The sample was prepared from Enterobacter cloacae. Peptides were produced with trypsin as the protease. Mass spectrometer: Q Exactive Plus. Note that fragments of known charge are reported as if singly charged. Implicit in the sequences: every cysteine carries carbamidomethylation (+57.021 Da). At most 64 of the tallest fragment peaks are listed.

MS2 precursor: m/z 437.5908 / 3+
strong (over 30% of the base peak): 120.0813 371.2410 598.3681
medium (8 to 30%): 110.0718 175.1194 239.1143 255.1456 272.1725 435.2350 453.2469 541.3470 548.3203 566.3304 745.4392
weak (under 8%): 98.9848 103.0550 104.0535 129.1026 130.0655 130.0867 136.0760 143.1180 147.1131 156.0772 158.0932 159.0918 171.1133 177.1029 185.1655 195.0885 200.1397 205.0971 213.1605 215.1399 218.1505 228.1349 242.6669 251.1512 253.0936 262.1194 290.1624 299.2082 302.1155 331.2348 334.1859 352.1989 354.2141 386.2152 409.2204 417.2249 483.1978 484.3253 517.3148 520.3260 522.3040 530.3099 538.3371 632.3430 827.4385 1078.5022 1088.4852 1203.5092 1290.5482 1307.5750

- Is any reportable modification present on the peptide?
  No, nothing to report.

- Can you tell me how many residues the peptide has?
  Number of residues: 12.

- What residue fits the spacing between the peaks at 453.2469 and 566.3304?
  The gap equals 113.0835 and corresponds to leucine or isoleucine (L/I), which has a residue mass of 113.0841.

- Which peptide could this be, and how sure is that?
  HTLTLFGGIVPR
Confidence: very high
Runners-up: none

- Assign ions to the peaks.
  - y1, 175.1194
- y2, 272.1725
- y3, 371.2410
- y4, 484.3253
- y4(2+), 242.6669
- y5, 541.3470
- y6, 598.3681
- y7, 745.4392
- b2, 239.1143
- b3, 352.1989
- b4, 453.2469
- b5, 566.3304
- b8, 827.4385
- y1-NH3, 158.0932
- y2-NH3, 255.1456
- y3-NH3, 354.2141
- b3-H2O, 334.1859
- b4-H2O, 435.2350
- b5-H2O, 548.3203
- a5, 538.3371
- internal GI-CO, 143.1180
- internal GI, 171.1133
- internal FG-CO, 177.1029
- internal IV-CO, 185.1655
- internal FG, 205.0971
- internal IV, 213.1605
- internal TL, 215.1399
- internal GGI, 228.1349
- internal FGG, 262.1194
- Imm-H, 110.0718
- Imm-F, 120.0813

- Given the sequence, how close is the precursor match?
  The m/z should be 437.5908 in theory, so the error is -0.1 ppm.